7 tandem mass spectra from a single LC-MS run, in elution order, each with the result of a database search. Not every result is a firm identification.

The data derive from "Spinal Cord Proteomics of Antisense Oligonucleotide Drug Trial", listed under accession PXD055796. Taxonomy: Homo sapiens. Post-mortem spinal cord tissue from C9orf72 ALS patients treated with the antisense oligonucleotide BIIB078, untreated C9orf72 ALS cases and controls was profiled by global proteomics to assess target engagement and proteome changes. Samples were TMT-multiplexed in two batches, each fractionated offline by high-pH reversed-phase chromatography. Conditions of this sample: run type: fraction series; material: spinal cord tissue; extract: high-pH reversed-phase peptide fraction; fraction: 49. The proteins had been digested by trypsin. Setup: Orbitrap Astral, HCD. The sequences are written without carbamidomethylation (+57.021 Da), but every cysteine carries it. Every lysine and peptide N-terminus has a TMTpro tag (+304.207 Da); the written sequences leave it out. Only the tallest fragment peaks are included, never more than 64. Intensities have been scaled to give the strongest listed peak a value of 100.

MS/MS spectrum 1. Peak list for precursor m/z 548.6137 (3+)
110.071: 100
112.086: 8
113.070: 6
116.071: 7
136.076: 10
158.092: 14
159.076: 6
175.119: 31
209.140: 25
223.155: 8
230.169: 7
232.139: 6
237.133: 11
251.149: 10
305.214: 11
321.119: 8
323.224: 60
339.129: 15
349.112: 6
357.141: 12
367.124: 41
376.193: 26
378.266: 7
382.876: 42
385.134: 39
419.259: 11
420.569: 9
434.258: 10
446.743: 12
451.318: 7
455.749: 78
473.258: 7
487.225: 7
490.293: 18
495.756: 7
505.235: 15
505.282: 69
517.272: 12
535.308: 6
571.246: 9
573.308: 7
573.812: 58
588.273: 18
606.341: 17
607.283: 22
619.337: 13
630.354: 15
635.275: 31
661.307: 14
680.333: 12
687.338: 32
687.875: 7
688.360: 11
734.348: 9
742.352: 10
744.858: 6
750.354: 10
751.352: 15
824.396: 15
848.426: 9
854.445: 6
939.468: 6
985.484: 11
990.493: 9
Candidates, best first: {"ETAPTSAYSSPAR as its M+2 isotope": 0.70, "something unlisted": 0.30}
Peak assignments: y1 +R 175.119, y5 517.272, y6 +Y 680.333, y7^2 +A 376.193, y9 +TS 939.468, b1 +E 434.258, b2 +T 535.308, b3 +A 606.341, y1-NH3 158.092, y7-NH3 734.348, imm(R-NH3) 112.086, imm(Y) 136.076, intact tag 305.214

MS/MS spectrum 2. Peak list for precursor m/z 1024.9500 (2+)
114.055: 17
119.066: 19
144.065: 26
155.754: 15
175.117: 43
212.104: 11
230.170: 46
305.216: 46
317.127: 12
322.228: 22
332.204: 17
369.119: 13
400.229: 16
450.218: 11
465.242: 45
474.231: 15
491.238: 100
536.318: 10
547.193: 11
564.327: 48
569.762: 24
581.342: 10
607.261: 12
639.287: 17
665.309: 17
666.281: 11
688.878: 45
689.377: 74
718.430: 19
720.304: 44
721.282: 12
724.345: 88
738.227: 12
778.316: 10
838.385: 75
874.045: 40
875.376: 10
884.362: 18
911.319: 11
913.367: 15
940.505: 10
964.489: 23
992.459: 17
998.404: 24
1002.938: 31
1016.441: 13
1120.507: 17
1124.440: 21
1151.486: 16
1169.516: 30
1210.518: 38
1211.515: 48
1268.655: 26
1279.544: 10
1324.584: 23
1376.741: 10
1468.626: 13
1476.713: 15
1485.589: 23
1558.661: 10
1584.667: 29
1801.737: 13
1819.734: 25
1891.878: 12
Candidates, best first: {"CVCNPGYTGEDCGVR as its M+1 isotope": 0.80, "something unlisted": 0.20}
Peak assignments: y1 +R 175.117, y4 +CGV 491.238, y11 1210.518, y12 +N 1324.584, b1 +C 465.242, b3 +VC 724.345, b4 +N 838.385, b6 +PG 992.459, y8-H2O 875.376, a2 536.318, CGV internal 317.127, intact tag 305.216, y11 13C 1211.515

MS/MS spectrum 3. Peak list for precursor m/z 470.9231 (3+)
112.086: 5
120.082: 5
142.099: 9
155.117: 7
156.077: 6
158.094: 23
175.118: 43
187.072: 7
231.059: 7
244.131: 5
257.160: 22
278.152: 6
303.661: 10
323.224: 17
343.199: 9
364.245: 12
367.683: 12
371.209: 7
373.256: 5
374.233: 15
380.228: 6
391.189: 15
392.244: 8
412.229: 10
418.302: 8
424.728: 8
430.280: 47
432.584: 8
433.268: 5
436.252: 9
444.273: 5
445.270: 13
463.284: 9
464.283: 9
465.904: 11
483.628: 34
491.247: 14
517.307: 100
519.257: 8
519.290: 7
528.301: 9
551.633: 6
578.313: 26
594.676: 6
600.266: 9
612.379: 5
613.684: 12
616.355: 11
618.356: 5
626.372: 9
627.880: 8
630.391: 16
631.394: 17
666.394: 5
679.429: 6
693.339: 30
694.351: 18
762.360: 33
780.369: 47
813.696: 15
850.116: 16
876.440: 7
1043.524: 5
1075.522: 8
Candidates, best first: {"SADDSLSGVVR as its M+1 isotope": 0.99}
Peak assignments: y1 +R 175.118, y3 +VV 373.256, y4 +G 430.280, y5 +S 517.307, y6 +L 630.391, b1 +S 392.244, b2 +A 463.284, b3 +D 578.313, b4 +D 693.339, b5 +S 780.369, y1-NH3 158.094, y2-NH3 257.160, y6-H2O 612.379, b2-H2O 445.270, b5-H2O 762.360, a1 364.245, AD internal 187.072, DD internal 231.059, SGV internal 244.131, SGVV internal 343.199, imm(R-NH3) 112.086, y6 13C 631.394

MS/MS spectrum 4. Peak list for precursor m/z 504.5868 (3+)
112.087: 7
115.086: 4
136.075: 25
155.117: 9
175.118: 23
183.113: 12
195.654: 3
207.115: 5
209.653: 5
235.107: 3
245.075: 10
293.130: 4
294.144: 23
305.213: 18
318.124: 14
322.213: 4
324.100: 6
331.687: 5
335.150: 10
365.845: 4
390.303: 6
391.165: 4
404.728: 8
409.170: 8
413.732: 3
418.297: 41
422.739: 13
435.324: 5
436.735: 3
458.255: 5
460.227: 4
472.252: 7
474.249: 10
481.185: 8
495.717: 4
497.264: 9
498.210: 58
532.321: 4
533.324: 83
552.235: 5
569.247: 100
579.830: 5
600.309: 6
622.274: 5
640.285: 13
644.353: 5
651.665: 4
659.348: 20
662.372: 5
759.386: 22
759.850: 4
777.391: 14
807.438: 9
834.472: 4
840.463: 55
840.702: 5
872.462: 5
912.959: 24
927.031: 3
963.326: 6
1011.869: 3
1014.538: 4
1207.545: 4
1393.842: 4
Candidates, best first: {"LDED[-18.0106]LAAYCR": 0.75, "LDE[-18.0106]DLAAYCR": 0.10, "something unlisted": 0.15}
The site of the modification is ambiguous.
Peak assignments (top candidate): y1 +R 175.118, y2 +C 335.150, y3 +Y 498.210, y4 +A 569.247, y5 +A 640.285, b1 +L 418.297, b2 +D 533.324, b3 +E 662.372, b4 +D[-18.0106] 759.386, b5 +L 872.462, b7 +AA 1014.538, y2-NH3 318.124, y3-NH3 481.185, b3-H2O 644.353, a1 390.303, AY internal 235.107, DE internal 245.075, YC internal 324.100, imm(R-NH3) 112.087, imm(Y) 136.075, intact tag 305.213

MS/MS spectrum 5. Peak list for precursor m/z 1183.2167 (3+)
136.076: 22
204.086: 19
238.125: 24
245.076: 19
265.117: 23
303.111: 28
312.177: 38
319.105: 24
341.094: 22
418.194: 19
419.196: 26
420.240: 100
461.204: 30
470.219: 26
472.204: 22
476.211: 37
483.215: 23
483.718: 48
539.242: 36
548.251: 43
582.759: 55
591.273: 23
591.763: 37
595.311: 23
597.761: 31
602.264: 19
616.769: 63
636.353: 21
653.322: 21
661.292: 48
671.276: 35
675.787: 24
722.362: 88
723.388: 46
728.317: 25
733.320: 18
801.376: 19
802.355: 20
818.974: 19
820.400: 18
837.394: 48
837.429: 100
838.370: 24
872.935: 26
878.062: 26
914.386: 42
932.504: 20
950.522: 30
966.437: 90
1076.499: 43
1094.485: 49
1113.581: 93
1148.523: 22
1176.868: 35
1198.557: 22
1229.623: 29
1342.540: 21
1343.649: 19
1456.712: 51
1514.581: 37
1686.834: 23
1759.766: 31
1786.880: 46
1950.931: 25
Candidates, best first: {"DSSQDEQSCAAIYTTQLDDYLGGSPVQHR as its M+2 isotope": 0.99}
Peak assignments: y2 +HR 312.177, y5 +PVQ 636.353, y6 +S 723.388, y8 +GG 837.429, y9 +L 950.522, y10 +Y 1113.581, y12 +DD 1343.649, y13 +L 1456.712, y16 +TTQ 1786.880, b1 +D 420.240, b4 +SSQ 722.362, b5 +D 837.394, b6 +E 966.437, b7 +Q 1094.485, b13 1759.766, y8-NH3 820.400, y9-H2O 932.504, b7-H2O 1076.499, prec-NH3^3 1176.868, DE internal 245.076, YT internal 265.117, CAA internal 303.111, SCA internal 319.105, QLDD internal 472.204, imm(Y) 136.076

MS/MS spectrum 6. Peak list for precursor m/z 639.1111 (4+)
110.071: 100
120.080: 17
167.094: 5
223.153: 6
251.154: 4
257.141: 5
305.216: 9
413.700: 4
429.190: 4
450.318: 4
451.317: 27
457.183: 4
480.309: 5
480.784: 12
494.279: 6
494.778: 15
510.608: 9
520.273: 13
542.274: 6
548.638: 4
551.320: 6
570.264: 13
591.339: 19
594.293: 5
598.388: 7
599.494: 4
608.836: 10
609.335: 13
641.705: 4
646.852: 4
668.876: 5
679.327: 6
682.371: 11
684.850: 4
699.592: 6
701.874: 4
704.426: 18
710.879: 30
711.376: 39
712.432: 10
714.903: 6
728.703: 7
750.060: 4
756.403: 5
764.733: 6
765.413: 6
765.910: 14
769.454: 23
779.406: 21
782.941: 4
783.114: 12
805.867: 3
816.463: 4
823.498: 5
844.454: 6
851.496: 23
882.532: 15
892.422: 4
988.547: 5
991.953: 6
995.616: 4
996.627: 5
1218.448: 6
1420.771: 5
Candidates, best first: {"TGQLFHIDFGHILGNFK as its M+1 isotope": 0.99}
Peak assignments: y1 +K 451.317, y2 +F 598.388, y3 +N 712.432, y4 +G 769.454, y5 +L 882.532, y6 +I 995.616, y9^2 +FGH 668.876, y11^2 +ID 782.941, b3 +TGQ 591.339, b4 +L 704.426, b5 +F 851.496, b6 +H 988.547, b6^2 494.778, b7^2 +I 551.320, b8^2 +D 608.836, b9^2 +F 682.371, b10^2 +G 710.879, b11^2 +H 779.406, b10-H2O^2 701.874, a5 823.498, DFGH internal 457.183, imm(H) 110.071, imm(F) 120.080, b8^2 13C 609.335, b10^2 13C 711.376, y6 13C 996.627

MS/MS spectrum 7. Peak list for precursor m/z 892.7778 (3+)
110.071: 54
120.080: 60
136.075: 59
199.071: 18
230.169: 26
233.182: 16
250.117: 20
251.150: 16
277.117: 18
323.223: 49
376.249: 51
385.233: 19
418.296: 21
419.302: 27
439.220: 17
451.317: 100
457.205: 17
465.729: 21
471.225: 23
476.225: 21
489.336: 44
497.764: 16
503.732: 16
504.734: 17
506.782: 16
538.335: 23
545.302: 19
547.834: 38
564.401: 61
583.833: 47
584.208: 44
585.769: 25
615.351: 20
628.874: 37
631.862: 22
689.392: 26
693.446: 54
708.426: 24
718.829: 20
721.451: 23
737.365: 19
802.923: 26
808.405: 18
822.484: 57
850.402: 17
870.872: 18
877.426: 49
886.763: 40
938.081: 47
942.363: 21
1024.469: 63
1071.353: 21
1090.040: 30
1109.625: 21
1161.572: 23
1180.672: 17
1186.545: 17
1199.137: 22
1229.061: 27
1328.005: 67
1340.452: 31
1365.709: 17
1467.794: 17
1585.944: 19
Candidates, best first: {"TSEDASEYFENYIEELK as its M+1 isotope": 0.90}
Peak assignments: y1 +K 451.317, y2 +L 564.401, y3 +E 693.446, y4 +E 822.484, b4 737.365, b5 +A 808.405, b7 +SE 1024.469, b6-H2O 877.426, prec-NH3^3 886.763, imm(F) 120.080, imm(Y) 136.075